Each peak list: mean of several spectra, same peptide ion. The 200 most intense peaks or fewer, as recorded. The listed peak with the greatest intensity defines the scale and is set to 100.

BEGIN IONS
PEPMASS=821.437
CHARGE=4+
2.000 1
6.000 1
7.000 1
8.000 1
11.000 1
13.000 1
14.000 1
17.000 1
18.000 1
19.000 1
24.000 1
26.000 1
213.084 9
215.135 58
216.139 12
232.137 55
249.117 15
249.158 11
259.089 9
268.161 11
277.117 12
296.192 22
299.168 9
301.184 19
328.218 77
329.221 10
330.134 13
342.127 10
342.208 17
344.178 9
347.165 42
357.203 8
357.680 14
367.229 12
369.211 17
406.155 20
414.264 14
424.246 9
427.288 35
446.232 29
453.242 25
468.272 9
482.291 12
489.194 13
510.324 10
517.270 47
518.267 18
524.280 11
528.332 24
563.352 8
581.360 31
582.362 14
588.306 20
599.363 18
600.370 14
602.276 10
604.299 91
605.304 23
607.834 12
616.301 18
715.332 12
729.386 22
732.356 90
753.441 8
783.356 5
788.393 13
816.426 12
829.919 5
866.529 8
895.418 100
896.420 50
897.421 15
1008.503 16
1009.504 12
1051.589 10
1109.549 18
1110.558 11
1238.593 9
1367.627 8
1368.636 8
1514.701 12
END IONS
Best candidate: TLLVTAPGLGQYISGAILFEETLYQSAVDGR, 99%
Chemical formula: C149H236N36O47; Calculated monoisotopic mass: 3281.7184 Da; Explained intensity: 80%; Order taken from the database: T1-L2, P7-G8, G10-Q11, Y12-L18, G30-R31
Peak identities: y8 = 895.418, y6 = 604.299, y7 = 732.356, b3 = 328.218, b2 = 215.135, y2 = 232.137, y8+i = 896.420, y5 = 517.270, y3 = 347.165, b4 = 427.288, b6-H2O = 581.360, y4 = 446.232, PGLGQ internal = 453.242, b5 = 528.332, y6+i = 605.304, FEE internal = 406.155, y10 = 1109.549, b6 = 599.363, PGLGQY internal = 616.301, y5+i = 518.267, VTAP internal = 369.211, y9 = 1008.503, y8+2i = 897.421, FE-CO internal = 249.117, y7-H2O(2+) = 357.680, b6+i = 600.370, b6-H2O+i = 582.362, y3-NH3 = 330.134, b2+i = 216.139, FE internal = 277.117, y13 = 1514.701, y9+i = 1009.504, y7-NH3 = 715.332, y10+i = 1110.558, PGL internal = 268.161, b5-H2O = 510.324, b11 = 1051.589, b3+i = 329.221, ETL internal = 344.178, y11 = 1238.593, EE internal = 259.089, LGQ internal = 299.168, y12 = 1367.627, b9 = 866.529, b8 = 753.441, y12+i = 1368.636

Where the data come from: Organism: Zea mays. Fragmentation mode: CID.